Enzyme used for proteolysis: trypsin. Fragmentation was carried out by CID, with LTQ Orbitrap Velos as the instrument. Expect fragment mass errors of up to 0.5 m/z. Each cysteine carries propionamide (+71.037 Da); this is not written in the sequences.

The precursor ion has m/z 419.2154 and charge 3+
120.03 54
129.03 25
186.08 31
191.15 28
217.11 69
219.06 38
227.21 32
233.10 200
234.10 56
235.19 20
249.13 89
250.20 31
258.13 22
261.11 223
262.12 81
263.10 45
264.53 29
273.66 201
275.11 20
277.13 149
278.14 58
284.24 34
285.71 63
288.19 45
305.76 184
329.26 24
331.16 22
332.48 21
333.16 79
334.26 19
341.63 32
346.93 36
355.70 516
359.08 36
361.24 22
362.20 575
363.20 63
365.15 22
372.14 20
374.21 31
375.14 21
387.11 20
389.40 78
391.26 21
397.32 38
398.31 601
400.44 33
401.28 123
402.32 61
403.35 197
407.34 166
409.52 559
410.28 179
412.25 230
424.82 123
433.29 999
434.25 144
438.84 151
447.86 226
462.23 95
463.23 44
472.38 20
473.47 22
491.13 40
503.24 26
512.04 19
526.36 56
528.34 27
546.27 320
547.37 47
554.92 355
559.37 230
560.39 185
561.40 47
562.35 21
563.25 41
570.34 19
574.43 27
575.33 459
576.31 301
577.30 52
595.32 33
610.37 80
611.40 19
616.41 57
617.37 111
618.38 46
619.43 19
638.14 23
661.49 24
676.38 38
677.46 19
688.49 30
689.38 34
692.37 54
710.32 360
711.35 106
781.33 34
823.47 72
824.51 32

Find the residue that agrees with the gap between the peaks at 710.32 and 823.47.
Delta = 113.15; match: leucine or isoleucine (L/I) (residue mass 113.08).

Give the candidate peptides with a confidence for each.
1) FGKDFDLASQK	99%

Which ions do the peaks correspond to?
y5 2+ at 273.66 | b3 at 333.16 | b6 2+ at 355.70 | y3 at 362.20 | y3 isotope at 363.20 | b7-H2O 2+ at 403.35 | b7 2+ at 412.25 | y4 at 433.29 | y4 isotope at 434.25 | b8-H2O 2+ at 438.84 | b8 2+ at 447.86 | y8 2+ at 462.23 | y5 at 546.27 | y5 isotope at 547.37 | y10 2+ at 554.92 | b5 at 595.32 | y6 at 661.49 | b6 at 710.32 | b6 isotope at 711.35 | b7 at 823.47 | b7 isotope at 824.51

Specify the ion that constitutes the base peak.
The peak at m/z 433.29 belongs to y4, i.e. the last 4 residues (ASQK), charge 1+.

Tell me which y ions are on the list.
y3, y4, y5, y6, y8 and y10.

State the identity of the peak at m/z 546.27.
For m/z 546.27, the assignment is y5: the last 5 residues (LASQK), charge 1+.

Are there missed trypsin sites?
Count: 1. Location: after K3.